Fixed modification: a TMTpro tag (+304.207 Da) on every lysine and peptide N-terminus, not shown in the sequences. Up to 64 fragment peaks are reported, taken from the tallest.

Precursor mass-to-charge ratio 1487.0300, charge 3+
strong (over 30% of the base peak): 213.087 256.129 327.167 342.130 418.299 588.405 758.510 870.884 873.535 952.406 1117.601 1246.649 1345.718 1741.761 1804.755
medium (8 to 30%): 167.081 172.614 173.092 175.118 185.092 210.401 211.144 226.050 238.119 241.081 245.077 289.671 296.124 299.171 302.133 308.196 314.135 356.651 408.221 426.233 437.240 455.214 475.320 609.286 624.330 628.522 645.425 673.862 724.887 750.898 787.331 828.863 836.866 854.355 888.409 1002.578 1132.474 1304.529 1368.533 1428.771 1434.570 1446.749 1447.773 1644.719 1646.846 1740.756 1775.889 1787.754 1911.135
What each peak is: y8 = 952.41, y12 = 1368.53, y15²⁺ = 854.36, y16 = 1804.76, b1 = 418.30, b2 = 475.32, b3 = 588.41, b4 = 645.43, b5 = 758.51, b6 = 873.54, b7 = 1002.58, b8 = 1117.60, b9 = 1246.65, b10 = 1345.72, b13 = 1646.85, b14 = 1775.89, y8-CH4SO = 888.41, y10-CH4SO = 1132.47, y12-CH4SO = 1304.53, y16-CH4SO = 1740.76, int PS-H2O = 167.08, int TA = 173.09, int PS = 185.09, int IP = 211.14, int PD = 213.09, int PSA-H2O = 238.12, int DE = 245.08, int PSA = 256.13, int EPS-H2O = 296.12, int TAE = 302.13, int IPP = 308.20, int EPS = 314.14, int PSAA = 327.17, int PDE = 342.13, int PSAAV = 426.23, int EIPP = 437.24, int PDEI = 455.21, int PPLEGD = 609.29
Best candidate: LGLGIDEDEVTAEEPSAAVPDEIPPLEGDEDASRM[Oxidation]EEVD, 90%
Calculated mass: 4458.0604 Da
Mass error: +1.7 ppm
Matched intensity: 74%
Backbone bonds with an ion: 16 of 38
Source protein: Heat shock protein HSP 90-beta (Hsp90ab1, P11499)
Location: 686-724
Protein's organism: Mus musculus
Measured neutral mass: 4458.068 Da
Residues the ladder does not order: T11-E13, P15-I23, P25-E27, G28-D31, A32-D39

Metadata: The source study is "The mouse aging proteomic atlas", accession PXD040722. This one is from Mus musculus. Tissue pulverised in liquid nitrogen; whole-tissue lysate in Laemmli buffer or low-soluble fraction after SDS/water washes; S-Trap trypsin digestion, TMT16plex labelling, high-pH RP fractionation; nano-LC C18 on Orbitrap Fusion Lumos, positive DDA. Sample details: strain: C57BL/6J; genotype: wild type; mixed in run: ages 6, 15, 24 and 30 months. Protein cleavage by trypsin. Analysis was carried out on Orbitrap Fusion Lumos.